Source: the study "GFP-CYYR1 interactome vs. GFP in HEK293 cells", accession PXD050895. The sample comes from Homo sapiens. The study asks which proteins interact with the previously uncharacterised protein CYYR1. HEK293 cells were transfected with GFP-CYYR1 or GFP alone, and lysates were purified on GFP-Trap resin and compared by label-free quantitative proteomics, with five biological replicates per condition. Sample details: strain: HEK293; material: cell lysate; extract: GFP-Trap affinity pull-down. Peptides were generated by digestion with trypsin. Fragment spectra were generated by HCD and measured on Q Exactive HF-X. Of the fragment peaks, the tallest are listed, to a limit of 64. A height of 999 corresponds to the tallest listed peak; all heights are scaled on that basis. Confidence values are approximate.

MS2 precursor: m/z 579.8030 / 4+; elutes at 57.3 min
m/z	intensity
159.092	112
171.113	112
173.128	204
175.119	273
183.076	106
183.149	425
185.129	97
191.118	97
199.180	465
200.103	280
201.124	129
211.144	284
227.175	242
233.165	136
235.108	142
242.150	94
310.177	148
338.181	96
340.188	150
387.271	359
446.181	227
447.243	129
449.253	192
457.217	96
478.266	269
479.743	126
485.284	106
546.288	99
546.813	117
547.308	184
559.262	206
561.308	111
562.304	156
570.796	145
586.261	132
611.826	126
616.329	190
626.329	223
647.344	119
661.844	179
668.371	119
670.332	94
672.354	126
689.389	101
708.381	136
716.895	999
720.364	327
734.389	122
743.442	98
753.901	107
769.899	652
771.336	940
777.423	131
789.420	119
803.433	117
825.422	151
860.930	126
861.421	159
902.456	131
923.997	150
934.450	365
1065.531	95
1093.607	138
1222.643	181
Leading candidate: GRNEEQGIPLEYLEKLHYK (0.99)
Modified residues: none
Error: -3.5 ppm
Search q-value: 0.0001
Taxon: Homo sapiens
Residues the ladder does not order: G1-E4, Q6-G7, Y12-L16, Y18-K19
Marked peaks: 310.177 is y2; 340.188 is internal PLE; 447.243 is y3; 457.217 is b4; 478.266 is y11³⁺; 547.308 is y8²⁺; 586.261 is b5; 611.826 is y9²⁺; 668.371 is y10²⁺; 708.381 is y11-NH3²⁺; 716.895 is y11²⁺; 771.336 is b7; 1093.607 is y8; 1222.643 is y9